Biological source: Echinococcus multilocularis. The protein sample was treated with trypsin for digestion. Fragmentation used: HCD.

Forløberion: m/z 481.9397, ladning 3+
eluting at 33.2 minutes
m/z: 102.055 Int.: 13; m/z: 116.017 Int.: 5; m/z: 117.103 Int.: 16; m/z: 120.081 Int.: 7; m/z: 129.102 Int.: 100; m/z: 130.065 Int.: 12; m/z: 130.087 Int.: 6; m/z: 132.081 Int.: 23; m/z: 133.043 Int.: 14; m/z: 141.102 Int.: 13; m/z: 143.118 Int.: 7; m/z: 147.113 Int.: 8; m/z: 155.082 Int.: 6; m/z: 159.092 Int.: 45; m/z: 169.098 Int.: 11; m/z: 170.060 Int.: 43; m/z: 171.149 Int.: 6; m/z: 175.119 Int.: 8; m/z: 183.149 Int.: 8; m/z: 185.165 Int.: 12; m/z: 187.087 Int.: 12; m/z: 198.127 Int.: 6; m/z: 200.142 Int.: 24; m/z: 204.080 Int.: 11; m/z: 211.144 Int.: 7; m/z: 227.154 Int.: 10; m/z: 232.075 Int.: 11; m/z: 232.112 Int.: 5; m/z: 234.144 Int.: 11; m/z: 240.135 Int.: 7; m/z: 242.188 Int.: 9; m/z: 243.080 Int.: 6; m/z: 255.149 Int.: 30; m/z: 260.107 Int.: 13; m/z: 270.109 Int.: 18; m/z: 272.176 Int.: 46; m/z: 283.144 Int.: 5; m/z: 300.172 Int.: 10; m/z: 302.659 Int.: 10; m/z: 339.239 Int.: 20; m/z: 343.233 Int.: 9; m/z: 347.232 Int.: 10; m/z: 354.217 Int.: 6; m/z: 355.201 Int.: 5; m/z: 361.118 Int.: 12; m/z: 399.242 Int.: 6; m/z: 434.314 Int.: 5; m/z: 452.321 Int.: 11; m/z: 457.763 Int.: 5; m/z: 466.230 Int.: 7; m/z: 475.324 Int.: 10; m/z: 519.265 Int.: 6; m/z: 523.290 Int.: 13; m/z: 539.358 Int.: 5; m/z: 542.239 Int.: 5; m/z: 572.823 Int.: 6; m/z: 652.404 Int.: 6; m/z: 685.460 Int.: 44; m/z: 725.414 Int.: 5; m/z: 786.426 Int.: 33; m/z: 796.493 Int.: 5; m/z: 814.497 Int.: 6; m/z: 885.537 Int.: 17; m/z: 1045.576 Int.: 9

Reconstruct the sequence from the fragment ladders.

In neutral form, the 3+ precursor at m/z 481.9397 has a mass of 1442.797 Da.

y series | from C-terminus | start H2O + H+ (19.018):
y1 147.113: +128.095 = K
y2 234.144: +87.031 = S
y3 347.232: +113.088 = L/I
y4 475.324: +128.092 = K
y6 685.460: +210.136 = maybe L/I + P; order not shown
y7 814.497: +129.037 = E
y8 885.537: +71.040 = A
y9 1045.576: +160.039 = C(+57.02)
What remains between the final y ion and the whole peptide (MH+)? 398.23 = unidentified residues

b ladder, read from the N-terminal end, beginning with a proton (1.007):
b2 300.172: +299.165 = maybe L/I + W; order not shown
b3 399.242: +99.070 = V

Reading, N- to C-terminus: [299.165]VC[Carbamidomethyl]AE[210.136]KLSK (unresolved stretches are given as masses). Any L could be I.

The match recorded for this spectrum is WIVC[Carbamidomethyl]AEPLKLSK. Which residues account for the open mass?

The gap of 299.165 is WI, calculated 299.163.
The gap of 210.136 is PL, calculated 210.137.
The peptide's calculated mass is 1442.796 Da.

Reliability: firm
Ion assignments: 102.055: immonium E, 129.102: y1-18, 130.087: y1-17, 133.043: immonium C(cam), 147.113: y1, 159.092: immonium W, 234.144: y2, 272.176: a2, 300.172: b2, 339.239: internal PLK, 343.233: y6(2+), 347.232: y3, 361.118: internal C[Carbamidomethyl]AE, 399.242: b3, 452.321: internal PLKL, 475.324: y4, 523.290: y9(2+), 539.358: internal PLKLS, 572.823: y10(2+), 685.460: y6, 796.493: y7-18, 814.497: y7, 885.537: y8, 1045.576: y9